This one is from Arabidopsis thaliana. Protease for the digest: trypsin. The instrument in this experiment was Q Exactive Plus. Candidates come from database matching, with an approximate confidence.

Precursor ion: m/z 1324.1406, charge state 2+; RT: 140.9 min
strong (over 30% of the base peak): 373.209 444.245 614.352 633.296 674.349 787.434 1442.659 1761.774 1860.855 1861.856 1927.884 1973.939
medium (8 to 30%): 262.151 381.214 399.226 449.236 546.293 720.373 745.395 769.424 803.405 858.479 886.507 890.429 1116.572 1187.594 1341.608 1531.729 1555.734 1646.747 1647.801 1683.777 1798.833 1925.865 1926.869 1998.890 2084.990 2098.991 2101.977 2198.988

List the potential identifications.
TPSLFQLVDDTQDAEELMGLAPEK 0.99

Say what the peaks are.
- 373.209: y3
- 381.214: b4-H2O
- 399.226: b4
- 444.245: y4
- 546.293: b5
- 614.352: y6
- 674.349: b6
- 745.395: y7
- 769.424: b7-H2O
- 787.434: b7
- 858.479: y8
- 886.507: b8
- 1116.572: b10
- 1187.594: y11
- 1442.659: b13-H2O
- 1531.729: b14
- 1646.747: y15
- 1761.774: y16
- 1860.855: y17
- 1861.856: y17 13C
- 1973.939: y18
- 2084.990: y19-NH3
- 2101.977: y19

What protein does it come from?
Fimbrin-5 (FIM5, Q9FKI0), residues 248 to 271 (not unique: other genes encoding it, 2).

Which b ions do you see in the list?
b4, b5, b6, b7, b8, b10 and b14.

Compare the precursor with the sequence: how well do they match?
Theoretical m/z 1324.1440; mass error -2.6 ppm.